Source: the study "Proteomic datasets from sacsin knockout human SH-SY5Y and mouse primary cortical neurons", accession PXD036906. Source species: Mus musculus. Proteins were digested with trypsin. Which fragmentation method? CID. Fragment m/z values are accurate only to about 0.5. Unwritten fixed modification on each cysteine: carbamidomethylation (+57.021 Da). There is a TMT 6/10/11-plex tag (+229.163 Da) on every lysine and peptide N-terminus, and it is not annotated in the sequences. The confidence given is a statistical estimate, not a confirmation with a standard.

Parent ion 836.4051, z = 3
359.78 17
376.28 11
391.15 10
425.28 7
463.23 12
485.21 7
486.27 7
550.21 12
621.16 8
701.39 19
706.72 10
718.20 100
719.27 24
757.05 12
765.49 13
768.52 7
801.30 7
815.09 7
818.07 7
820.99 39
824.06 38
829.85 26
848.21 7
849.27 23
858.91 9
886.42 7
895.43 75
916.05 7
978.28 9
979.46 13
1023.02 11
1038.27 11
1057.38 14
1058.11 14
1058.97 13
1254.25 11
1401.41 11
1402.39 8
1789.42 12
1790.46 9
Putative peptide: SGSIDDSFTDFQEMPASSK
Reliability: secure
Mods: only the fixed ones
Molecular formula: C102[13C]8H169N23[15N]2O39S
Matched intensity: 76%
Bonds covered: 10 of 18
Neutral mass: 2506.193 Da
Residues the ladder does not order: S1-F8, T9-D10
Ion assignments: y(5)++ 359.78, y(1) 376.28, y(6)++ 425.28, y(2) 463.23, y(3) 550.21, y(4) 621.16, b(11)++ 701.39, y(5) 718.20, y(5) M+1 719.27, b(12)++ 765.49, b(13)-H2O++ 820.99, b(13)++ 829.85, y(6) 849.27, b(14)-H2O++ 886.42, b(14)++ 895.43, y(7) 978.28, b(16)++ 979.46, b(17)++ 1023.02, b(8) 1038.27, b(18)-H2O++ 1057.38, b(10) 1254.25, b(11) 1401.41, b(11) M+1 1402.39, b(14) 1789.42, b(14) M+1 1790.46